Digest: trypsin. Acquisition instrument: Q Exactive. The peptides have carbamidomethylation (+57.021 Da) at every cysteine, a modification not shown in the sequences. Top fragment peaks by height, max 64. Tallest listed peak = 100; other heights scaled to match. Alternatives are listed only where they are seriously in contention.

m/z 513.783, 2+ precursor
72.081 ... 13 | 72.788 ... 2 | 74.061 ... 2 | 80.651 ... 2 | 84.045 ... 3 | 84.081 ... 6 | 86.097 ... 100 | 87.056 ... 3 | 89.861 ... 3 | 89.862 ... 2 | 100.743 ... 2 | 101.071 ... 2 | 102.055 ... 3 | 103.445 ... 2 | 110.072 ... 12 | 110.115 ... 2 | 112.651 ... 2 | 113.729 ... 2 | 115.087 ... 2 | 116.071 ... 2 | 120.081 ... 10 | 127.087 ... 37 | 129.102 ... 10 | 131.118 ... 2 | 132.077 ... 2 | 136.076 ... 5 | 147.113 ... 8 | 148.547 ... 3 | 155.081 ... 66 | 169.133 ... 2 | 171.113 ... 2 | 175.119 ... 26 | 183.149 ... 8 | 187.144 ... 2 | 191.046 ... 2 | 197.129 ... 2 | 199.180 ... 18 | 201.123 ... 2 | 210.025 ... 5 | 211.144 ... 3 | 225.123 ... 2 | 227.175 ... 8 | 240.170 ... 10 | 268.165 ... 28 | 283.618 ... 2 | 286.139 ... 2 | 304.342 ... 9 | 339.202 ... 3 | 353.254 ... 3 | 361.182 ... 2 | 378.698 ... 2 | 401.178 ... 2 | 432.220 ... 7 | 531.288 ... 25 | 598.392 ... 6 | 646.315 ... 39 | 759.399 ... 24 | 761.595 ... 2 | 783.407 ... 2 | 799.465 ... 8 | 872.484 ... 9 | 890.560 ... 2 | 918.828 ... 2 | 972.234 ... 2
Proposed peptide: GPLLDVAADR (confidence 99%)
PTMs: none
Molecular formula: C44H75N13O15
Matched intensity: 74%
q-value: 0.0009
Stretches of unproven order: G1-P2, A8-D9
What each peak is: imm L/I at 86.097, b2 at 155.081, y6 at 646.315, a2 at 127.087, b3 at 268.165, y1 at 175.119, y5 at 531.288, y7 at 759.399, internal LL-CO at 199.180, imm V at 72.081, a3 at 240.170, y8 at 872.484, internal PL-CO at 183.149, internal LL at 227.175, y4 at 432.220, internal PL at 211.144, y3 at 361.182, internal DVA at 286.139, internal VA at 171.113